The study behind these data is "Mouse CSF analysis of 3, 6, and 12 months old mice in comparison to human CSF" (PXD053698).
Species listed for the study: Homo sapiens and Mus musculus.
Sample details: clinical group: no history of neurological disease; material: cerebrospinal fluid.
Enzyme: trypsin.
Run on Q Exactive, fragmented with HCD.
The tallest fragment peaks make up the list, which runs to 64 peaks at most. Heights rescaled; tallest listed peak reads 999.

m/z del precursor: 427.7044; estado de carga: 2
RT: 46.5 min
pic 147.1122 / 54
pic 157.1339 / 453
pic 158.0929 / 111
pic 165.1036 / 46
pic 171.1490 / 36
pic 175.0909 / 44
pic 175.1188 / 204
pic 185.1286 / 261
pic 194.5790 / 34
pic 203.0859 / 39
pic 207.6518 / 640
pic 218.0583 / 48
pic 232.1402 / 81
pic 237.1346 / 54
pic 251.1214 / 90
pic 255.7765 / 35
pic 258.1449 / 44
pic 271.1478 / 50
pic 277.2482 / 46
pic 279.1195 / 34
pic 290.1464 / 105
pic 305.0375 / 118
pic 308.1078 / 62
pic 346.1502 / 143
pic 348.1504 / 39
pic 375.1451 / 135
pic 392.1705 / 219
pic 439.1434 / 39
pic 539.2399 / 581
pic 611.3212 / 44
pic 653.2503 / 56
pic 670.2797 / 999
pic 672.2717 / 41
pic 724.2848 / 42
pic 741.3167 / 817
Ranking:
* IAMFC(cam)GR	99%
Calculated mass: 853.3939 Da
Mass error: +0.4 ppm
From protein: Amyloid-beta precursor protein (APP, P05067)
Protein positions: 34-40
Specificity: one end was not made by the enzyme
Identified fragments:
175.1188,y1
232.1402,y2
392.1705,y3
539.2399,y4
670.2797,y5
741.3167,y6
185.1286,b2
158.0929,y1-NH3
375.1451,y3-NH3
653.2503,y5-NH3
724.2848,y6-NH3
157.1339,a2
175.0909,internal AM-CO
203.0859,internal AM
218.0583,internal C(cam)G
308.1078,internal FC(cam)
439.1434,internal MFC(cam)